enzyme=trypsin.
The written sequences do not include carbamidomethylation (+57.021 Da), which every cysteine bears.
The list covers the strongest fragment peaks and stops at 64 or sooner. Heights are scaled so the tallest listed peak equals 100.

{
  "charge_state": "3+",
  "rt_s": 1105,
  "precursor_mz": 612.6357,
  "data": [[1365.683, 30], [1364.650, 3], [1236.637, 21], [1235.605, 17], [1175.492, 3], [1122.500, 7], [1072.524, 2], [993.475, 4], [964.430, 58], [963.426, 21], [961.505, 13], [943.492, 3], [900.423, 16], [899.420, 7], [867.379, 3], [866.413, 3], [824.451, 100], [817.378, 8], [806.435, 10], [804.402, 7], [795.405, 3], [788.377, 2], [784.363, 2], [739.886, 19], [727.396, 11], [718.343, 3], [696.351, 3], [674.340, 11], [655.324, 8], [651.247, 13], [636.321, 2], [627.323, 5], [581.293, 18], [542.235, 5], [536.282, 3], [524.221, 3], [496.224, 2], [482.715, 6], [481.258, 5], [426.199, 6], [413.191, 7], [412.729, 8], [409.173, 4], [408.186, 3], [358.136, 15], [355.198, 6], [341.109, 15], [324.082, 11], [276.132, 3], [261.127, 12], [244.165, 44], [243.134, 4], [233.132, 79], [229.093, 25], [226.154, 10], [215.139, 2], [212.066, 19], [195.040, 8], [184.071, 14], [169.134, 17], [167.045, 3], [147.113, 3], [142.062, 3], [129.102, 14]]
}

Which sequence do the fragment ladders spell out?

With a charge of 3+, the precursor at m/z 612.6357 amounts to 1834.885 Da as a neutral molecule.

y ladder (C-terminus first), start = water + proton (19.018):
y1 147.113: +128.095 = K
y2 244.165: +97.052 = P
y? 727.396: +483.231 = a gap of unknown composition
y? 824.451: +97.055 = P
y? 961.505: +137.054 = H
y? 1236.637: +275.132 = perhaps F + Q, or K + M(+15.99) (order unknown)
y? 1365.683: +129.046 = E
From the final y ion to the whole peptide (MH+): 470.21 = a gap of unknown composition

b series from the N-terminal end, starting value H+ (1.007):
b2 229.093: +228.086 = perhaps M + P, or N + N (order unknown)
b3 358.136: +129.043 = E

b 358.136 plus y 1365.683 differs from the neutral mass plus two protons by 113.08 = L/I

Result: {228.086}ELE{275.132}HP{483.231}PK, incomplete where a mass is shown. I and L are not distinguished.

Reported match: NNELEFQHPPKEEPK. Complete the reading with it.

Gap 228.086 -> NN (228.086)
Gap 275.132 -> FQ (275.127)
Gap 483.231 -> PKEE (483.233)
The peptide's calculated mass is 1834.885 Da.

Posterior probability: 99%
Ions assigned: 129.102 [y1-H2O] | 147.113 [y1] | 212.066 [b2-NH3] | 215.139 [EL-CO internal] | 226.154 [y2-H2O] | 229.093 [b2] | 243.134 [EL internal] | 244.165 [y2] | 276.132 [FQ internal] | 341.109 [b3-NH3] | 355.198 [y3-H2O] | 358.136 [b3] | 412.729 [y7++] | 413.191 [FQH internal] | 481.258 [y8++] | 536.282 [y9-H2O++] | 542.235 [EFQH internal] | 581.293 [PPKEE internal] | 674.340 [y11-H2O++] | 727.396 [y6] | 739.886 [y12++] | 795.405 [y13-H2O++] | 804.402 [y13++] | 806.435 [y7-H2O] | 824.451 [y7] | 943.492 [y8-H2O] | 961.505 [y8] | 1236.637 [y10] | 1365.683 [y11]